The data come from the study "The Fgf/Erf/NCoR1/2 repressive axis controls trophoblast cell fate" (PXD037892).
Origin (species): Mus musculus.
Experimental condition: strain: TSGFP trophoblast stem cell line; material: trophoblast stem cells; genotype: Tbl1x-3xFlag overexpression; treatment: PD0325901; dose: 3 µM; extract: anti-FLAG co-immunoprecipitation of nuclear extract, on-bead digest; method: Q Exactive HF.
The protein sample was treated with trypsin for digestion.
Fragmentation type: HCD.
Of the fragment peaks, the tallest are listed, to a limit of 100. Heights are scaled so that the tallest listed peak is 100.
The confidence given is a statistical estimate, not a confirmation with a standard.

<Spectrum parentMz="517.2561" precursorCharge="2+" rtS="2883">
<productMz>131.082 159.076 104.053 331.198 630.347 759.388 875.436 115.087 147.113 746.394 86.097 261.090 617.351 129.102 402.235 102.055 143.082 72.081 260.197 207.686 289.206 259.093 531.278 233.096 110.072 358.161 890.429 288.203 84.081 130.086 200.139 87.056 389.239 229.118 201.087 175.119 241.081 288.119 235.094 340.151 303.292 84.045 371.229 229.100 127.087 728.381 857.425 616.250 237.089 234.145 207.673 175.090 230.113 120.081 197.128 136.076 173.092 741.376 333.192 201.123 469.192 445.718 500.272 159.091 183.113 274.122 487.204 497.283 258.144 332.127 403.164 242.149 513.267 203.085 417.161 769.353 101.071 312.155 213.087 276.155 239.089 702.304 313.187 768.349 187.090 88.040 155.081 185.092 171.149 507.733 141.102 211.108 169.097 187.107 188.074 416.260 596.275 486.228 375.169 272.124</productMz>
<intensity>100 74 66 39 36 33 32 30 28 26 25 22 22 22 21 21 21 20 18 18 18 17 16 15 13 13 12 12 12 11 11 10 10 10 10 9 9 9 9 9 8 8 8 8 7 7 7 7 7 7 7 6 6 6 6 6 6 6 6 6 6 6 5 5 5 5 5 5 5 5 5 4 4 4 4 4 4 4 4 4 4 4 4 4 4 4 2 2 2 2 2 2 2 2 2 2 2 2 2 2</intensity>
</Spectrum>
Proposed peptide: SAEEVEEIK
Estimated probability: 95%
Mods: none
Chemical formula: C43H72N10O19
Calculated mass: 1032.4975 Da
Precursor mass error: +0.1 ppm
Share of listed intensity explained: 42%
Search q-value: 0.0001
From protein: Peptidyl-prolyl cis-trans isomerase-like 4 (Ppil4, Q9CXG3)
Position in protein: 204-212
Ion assignments:
- 72.081: immonium V
- 84.045: immonium E-H2O
- 84.081: immonium K-NH3
- 86.097: immonium L/I
- 102.055: immonium E
- 129.102: y1-H2O
- 130.086: y1-NH3
- 131.082: a2
- 147.113: y1
- 159.076: b2
- 260.197: y2
- 288.119: b3
- 340.151: int EEV-H2O
- 358.161: int EEV
- 371.229: y3-H2O
- 389.239: y3
- 417.161: b4
- 487.204: int EEVE
- 500.272: y4-H2O
- 617.351: y5
- 728.381: y6-H2O
- 746.394: y6
- 857.425: y7-H2O
- 875.436: y7
Another precursor seems to contribute: AAMEVEAPSK [z=2] - b2 143.082, y2 234.145, b3 274.122, y3 331.198, y4 402.235, b4 403.164, y5 531.278, y6 630.347, y7 759.388, y8 890.429